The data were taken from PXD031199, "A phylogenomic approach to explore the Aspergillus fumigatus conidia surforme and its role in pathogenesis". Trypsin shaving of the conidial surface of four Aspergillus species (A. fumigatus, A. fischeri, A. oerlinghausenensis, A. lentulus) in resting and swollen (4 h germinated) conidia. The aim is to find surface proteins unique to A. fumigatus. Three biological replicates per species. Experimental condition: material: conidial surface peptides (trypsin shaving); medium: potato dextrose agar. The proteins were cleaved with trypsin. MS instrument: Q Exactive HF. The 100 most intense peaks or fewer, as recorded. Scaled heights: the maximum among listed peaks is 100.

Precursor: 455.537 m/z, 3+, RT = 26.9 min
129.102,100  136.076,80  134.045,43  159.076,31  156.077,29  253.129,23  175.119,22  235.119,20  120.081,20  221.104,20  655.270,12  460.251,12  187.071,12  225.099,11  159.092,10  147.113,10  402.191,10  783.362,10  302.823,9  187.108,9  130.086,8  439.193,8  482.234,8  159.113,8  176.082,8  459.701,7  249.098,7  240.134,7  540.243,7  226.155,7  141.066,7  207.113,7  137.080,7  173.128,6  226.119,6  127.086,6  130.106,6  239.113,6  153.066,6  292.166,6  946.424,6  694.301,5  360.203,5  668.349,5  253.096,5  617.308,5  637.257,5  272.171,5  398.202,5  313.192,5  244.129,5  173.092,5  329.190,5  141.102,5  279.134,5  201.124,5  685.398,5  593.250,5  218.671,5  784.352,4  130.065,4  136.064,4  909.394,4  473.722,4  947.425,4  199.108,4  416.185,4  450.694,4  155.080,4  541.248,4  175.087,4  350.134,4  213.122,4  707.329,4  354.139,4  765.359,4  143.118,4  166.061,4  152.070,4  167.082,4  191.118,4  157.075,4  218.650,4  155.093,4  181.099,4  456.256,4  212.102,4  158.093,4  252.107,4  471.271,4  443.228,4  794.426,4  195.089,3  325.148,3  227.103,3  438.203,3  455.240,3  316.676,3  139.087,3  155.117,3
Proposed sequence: DAYKDTHSVDVD (medium)
Measured neutral mass: 1363.589 Da
Explained peaks: 134.045 = y(1); 136.076 = Y immonium; 137.080 = Y immonium isotope; 159.076 = a(2); 187.071 = b(2); 350.134 = b(3); 354.139 = int DTH; 416.185 = b(7)++; 439.193 = int HSVD; 450.694 = b(8)-H2O++; 459.701 = b(8)++; 482.234 = int KDTH; 593.250 = b(5); 694.301 = b(6)